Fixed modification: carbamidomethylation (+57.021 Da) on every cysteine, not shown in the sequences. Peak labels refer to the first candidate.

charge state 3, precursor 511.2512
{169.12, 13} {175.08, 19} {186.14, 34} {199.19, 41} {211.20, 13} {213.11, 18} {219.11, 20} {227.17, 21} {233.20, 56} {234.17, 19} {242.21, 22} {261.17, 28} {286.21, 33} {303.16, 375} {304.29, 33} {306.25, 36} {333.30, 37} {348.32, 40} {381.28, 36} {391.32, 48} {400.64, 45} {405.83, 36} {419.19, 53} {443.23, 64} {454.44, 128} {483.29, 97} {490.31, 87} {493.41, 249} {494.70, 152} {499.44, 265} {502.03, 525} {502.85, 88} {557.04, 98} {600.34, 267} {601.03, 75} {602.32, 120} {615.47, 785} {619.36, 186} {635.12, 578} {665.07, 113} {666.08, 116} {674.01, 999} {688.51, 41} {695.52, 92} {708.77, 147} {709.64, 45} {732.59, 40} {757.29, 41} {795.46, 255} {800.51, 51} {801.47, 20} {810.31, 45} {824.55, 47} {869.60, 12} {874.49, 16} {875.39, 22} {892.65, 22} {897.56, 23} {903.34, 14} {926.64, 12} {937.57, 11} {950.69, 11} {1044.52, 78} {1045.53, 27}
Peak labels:
| m/z | ion |
|---|---|
| 186.14 | b2 |
| 286.21 | y2-NH3 |
| 303.16 | y2 |
| 333.30 | b3 |
| 557.04 | y9(2+) |
| 600.34 | y10(2+) |
| 602.32 | y5-NH3 |
| 615.47 | b11(2+) |
| 619.36 | y5 |
| 665.07 | y11-H2O(2+) |
| 674.01 | y11(2+) |
| 800.51 | b7 |
| 801.47 | b7+i |
Plausible peptides:
- GKFSWGHINSDQR: high
Mods: none | Monoisotopic mass: 1530.7328 Da | Precursor mass error: -0.7 ppm | Intensity explained: 44% | Bond coverage: 6 of 12 | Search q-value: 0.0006 | Protein match: Putative formate dehydrogenase SAV2309 (SAV2309, Q931G2) | Protein's organism: Staphylococcus aureus | Precursor neutral mass: 1530.732 Da | Residues the ladder does not order: G1-K2, W5-H7, N9-D11, Q12-R13

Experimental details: Sample species: Staphylococcus aureus subsp. aureus str. Newman. Experimental condition: strain: Newman; material: cells; medium: chemically defined medium without methionine; treatment: methionine addition after methionine deprivation; dose: 10 mM methionine. Protease: trypsin. The fragment scans are low resolution (about ±0.5 m/z).